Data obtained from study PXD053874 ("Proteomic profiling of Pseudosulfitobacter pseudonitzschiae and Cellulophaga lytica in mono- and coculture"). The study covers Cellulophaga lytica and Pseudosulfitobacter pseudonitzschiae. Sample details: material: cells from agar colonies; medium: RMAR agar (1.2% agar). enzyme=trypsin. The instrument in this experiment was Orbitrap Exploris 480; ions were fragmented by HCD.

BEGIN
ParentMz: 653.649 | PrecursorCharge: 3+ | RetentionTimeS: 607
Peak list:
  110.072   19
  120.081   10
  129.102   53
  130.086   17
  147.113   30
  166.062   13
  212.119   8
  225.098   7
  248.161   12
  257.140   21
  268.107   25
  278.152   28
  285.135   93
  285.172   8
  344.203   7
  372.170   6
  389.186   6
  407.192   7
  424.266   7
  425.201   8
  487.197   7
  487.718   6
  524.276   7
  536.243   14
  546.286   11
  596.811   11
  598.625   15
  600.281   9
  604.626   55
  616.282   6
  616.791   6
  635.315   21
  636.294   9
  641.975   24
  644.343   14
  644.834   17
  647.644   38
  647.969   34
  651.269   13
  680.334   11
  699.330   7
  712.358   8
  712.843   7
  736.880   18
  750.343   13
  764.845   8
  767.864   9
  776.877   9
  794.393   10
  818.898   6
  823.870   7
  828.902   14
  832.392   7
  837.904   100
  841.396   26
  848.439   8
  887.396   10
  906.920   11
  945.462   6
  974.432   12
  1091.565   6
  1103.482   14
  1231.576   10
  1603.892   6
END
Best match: FHSDIKKESHVDEEMK
Conf.: near certain, 99%
Calculated monoisotopic mass: 1957.9204 Da | Source protein: Citrate synthase (Celly_2176, F0RF22) | Neutral mass: 1957.925 Da | Residues whose order the peaks leave open: none
Peak annotations:
imm H	110.072
imm F	120.081
y1-18	129.102
y1-17	130.086
y1	147.113
internal-HS	225.098
a2	257.140
y2	278.152
b2	285.135
b3	372.170
y3-18	389.186
y3	407.192
b4	487.197
y8^2	487.718
y4	536.243
b5	600.281
y15^3	604.626
y10^2	616.282
p-18^3	647.644
p-17^3	647.969
y5	651.269
y11^2	680.334
b12^2	712.358
y12^2	736.880
y6	750.343
b13-18^2	767.864
b13^2	776.877
y13^2	794.393
y14-18^2	828.902
b14-18^2	832.392
y14^2	837.904
b14^2	841.396
y7	887.396
b15^2	906.920
y8	974.432
y9	1103.482
y10	1231.576